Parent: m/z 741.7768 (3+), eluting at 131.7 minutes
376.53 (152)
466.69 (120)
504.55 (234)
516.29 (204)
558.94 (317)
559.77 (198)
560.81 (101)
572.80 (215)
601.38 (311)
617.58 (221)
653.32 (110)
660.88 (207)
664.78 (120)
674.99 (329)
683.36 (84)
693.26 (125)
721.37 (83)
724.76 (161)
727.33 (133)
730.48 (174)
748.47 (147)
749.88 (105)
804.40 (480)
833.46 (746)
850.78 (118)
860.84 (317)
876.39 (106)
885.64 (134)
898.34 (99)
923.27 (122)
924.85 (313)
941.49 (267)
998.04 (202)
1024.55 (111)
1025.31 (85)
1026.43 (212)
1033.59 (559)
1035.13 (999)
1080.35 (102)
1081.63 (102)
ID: [TMT6plex]-LTDK[TMT6plex]NLGFQMLQK[TMT6plex]
Est. probability: 0.99
Close rivals: none found
Modifications: a TMT 6/10/11-plex tag on the N-terminus, a TMT 6/10/11-plex tag on K4 and a TMT 6/10/11-plex tag on K13; Chemical formula: C92[13C]12H174N21[15N]3O26S; Calculated monoisotopic mass: 2222.3065 Da; Precursor mass error: +0.9 ppm; Bonds covered: 8 of 12; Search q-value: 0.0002; Protein: SURP and G-patch domain-containing protein 2 (SUGP2, Q8IX01); Residues: 1009-1021; Organism: Homo sapiens; Order taken from the database: T2-D3, K4-N5, G7-Q9
Peak labels:
- y10++, 833.46
- b10++, 804.40
- b11++, 860.84
- b12++, 924.85
- y12++, 941.49
- y2, 504.55
- y3, 617.58
- b6++, 572.80
- b5++, 516.29
- y1, 376.53
- y4, 748.47

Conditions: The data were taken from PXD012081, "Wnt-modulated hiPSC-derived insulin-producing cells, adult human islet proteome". Sample origin: Homo sapiens. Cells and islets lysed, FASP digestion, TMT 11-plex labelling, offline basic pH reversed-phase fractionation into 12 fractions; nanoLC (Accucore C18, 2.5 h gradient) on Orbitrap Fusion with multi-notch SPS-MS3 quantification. Sample conditions: run type: fraction series; material: hiPSC-derived pancreatic endocrine cells and adult pancreatic islets (mixed in TMT pool); extract: basic pH reversed-phase peptide fraction. The proteins were cleaved with trypsin. Which instrument and fragmentation? Orbitrap Fusion and CID. Fragment m/z values are accurate only to about 0.5.